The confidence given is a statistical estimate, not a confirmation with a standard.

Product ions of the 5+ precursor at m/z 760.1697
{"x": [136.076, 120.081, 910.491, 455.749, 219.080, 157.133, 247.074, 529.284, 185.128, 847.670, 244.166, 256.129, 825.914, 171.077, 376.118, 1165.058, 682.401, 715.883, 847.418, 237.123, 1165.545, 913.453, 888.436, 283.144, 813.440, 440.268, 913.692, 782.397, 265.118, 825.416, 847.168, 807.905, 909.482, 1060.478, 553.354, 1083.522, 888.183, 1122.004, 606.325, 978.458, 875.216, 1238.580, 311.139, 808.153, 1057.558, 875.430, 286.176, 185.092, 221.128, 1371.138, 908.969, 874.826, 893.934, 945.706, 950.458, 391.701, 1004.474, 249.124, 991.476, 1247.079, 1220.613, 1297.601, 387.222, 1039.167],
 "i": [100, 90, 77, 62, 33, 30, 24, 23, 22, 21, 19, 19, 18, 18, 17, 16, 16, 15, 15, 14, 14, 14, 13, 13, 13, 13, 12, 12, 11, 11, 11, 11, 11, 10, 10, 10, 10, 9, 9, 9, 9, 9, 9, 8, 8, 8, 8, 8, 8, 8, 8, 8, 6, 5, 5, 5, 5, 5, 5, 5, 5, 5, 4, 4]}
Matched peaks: 440.268 = y3 +HRK; 553.354 = y4 +L; 682.401 = y5 +E; 813.440 = y6 +M; 910.491 = y7 +P; 455.749 = y7++; 1057.558 = y8 +F; 529.284 = y8++; 1220.613 = y9 +Y; 715.883 = y11++ +PL; 908.969 = y15++; 606.325 = y15+++; 249.124 = b2 +FT; 1039.167 = b26+++; 1165.545 = b29+++ +ELH; 221.128 = a2; 157.133 = int AL-CO; 185.128 = int AL; 237.123 = int TY-CO; 265.118 = int TY; 283.144 = int YF-CO; 311.139 = int YF; 120.081 = Imm-F; 136.076 = Imm-Y
Peptide call: FTYSALEEEMERNKDHPAFAPLYFPMELHRK
Posterior probability: 0.90
Chemical formula: C173H254N44O49S2 | Share of listed intensity explained: 56% | Backbone bonds with an ion: 11 of 30 | Source protein: Heme oxygenase 2 (HMOX2, P30519) | Position in protein: 76-106 | Measured neutral mass: 3795.812 Da | Residues whose order the peaks leave open: F1-T2, Y3-H16, P17-A20, P21-L22, R30-K31

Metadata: The sample was prepared from Homo sapiens. Spectra were acquired by HCD fragmentation.